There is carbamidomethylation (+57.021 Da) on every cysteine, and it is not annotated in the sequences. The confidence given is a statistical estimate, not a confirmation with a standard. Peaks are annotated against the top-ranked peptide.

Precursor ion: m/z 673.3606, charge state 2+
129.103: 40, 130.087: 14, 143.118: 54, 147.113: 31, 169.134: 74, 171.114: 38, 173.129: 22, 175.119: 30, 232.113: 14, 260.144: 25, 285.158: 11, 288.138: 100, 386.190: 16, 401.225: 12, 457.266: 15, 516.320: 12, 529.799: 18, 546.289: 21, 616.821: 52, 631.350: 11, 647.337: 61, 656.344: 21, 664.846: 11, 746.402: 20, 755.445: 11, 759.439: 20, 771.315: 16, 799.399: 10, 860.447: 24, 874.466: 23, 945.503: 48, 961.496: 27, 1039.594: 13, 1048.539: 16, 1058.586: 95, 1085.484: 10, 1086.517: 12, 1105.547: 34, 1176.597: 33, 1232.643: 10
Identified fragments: no assignments
Plausible peptides: unknown

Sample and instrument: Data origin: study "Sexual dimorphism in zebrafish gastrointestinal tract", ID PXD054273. In terms of species, the sample is from Danio rerio. The protein sample was treated with trypsin for digestion. Instrument and fragmentation method: Q Exactive HF, HCD.